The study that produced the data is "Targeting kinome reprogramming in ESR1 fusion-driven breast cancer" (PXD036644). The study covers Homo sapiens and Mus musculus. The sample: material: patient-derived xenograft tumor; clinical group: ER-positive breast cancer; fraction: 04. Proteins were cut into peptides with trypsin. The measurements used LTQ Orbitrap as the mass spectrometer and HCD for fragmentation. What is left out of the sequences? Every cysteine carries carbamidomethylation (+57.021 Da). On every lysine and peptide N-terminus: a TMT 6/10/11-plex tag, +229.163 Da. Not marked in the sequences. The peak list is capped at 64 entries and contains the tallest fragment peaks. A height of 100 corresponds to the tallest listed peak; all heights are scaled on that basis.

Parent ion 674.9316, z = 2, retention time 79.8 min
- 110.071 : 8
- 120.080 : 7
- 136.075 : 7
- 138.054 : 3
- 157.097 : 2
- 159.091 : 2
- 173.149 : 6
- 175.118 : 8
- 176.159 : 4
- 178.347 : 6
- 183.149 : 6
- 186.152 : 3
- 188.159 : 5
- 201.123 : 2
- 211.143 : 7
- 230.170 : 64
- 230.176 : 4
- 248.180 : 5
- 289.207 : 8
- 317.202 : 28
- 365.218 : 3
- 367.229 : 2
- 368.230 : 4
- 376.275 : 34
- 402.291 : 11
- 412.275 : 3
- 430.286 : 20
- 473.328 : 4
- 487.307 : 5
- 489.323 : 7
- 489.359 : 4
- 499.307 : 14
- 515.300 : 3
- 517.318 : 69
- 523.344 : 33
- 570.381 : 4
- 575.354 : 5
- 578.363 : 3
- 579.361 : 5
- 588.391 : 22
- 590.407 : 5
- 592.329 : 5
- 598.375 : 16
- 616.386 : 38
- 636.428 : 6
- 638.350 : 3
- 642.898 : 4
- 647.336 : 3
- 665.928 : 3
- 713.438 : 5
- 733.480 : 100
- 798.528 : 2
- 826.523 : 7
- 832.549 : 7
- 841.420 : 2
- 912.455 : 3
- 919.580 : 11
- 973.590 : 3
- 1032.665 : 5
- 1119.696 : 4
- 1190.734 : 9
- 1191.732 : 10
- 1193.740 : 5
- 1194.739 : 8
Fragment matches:
376.275	y1
523.344	y2
636.428	y3
733.480	y4
832.549	y5
919.580	y6
1032.665	y7
317.202	b1
430.286	b2
517.318	b3
616.386	b4
713.438	b5
826.523	b6
973.590	b7
412.275	b2-18
499.307	b3-18
598.375	b4-18
289.207	a1
402.291	a2
489.323	a3
588.391	a4
798.528	a6
665.928	parent-18^2+
183.149	int. PI-28
201.123	int. IS
211.143	int. PI
120.080	imm F
230.170	cleaved tag
Putative peptide: SISVPIFK
Probability correct: 99%
Mods: only the fixed ones
Precursor mass error: -3.3 ppm
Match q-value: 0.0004
Neutral mass: 1347.849 Da
Cleavage: one end was not made by the enzyme
Order not fixed by the main ion series: none